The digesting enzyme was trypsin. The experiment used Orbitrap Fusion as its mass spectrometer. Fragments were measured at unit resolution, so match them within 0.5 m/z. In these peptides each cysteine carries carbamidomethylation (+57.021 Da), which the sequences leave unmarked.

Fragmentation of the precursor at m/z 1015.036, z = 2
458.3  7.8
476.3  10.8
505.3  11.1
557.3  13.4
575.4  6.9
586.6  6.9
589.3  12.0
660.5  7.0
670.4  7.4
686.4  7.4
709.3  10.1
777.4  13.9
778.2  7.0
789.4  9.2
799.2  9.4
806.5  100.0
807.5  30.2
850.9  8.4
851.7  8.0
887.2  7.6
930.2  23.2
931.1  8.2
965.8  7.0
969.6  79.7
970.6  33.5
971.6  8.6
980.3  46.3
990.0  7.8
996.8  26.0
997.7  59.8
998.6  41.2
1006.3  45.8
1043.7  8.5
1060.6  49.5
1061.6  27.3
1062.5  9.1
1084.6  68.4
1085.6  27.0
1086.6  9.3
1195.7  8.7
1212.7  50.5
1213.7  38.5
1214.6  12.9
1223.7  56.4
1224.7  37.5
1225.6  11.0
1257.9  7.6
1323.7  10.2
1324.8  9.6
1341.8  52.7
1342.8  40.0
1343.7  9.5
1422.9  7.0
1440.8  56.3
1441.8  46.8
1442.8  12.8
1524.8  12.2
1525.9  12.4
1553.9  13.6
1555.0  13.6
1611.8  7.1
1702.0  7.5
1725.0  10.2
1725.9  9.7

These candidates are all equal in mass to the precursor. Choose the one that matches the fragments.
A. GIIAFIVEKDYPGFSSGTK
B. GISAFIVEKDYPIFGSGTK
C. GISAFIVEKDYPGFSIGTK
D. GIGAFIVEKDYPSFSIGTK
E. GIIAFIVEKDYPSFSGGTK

Selected: C, GISAFIVEKDYPGFSIGTK. b and y ions matched to peaks: 4 for A, 17 for B, 20 for C, 9 for D and 4 for E.

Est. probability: 99%
Fragment annotation:
y5: 505.3
y8 +PGF: 806.5
y9 +Y: 969.6
y10 +D: 1084.6
y11 +K: 1212.7
y12 +E: 1341.8
y13 +V: 1440.8
y14 +I: 1553.9
y14++: 777.4
y17++ +SAF: 930.2
b5: 476.3
b6 +I: 589.3
b10: 1060.6
b11 +Y: 1223.7
b14 +PGF: 1524.8
b15 +S: 1611.8
b16 +I: 1725.0
y12-H2O: 1323.7
y13-H2O: 1422.9
b5-H2O: 458.3
b7-H2O: 670.4
a7: 660.5
a8 or y8-NH3: 789.4
a11 or y11-NH3: 1195.7
prec-H2O++: 1006.3
y8 13C: 807.5
y9 13C: 970.6
b10 13C: 1061.6
y10 13C: 1085.6
y11 13C: 1213.7
b11 13C: 1224.7
y12-H2O 13C: 1324.8
y12 13C: 1342.8
y13 13C: 1441.8
b14 13C: 1525.9
y14 13C: 1555.0
b16 13C: 1725.9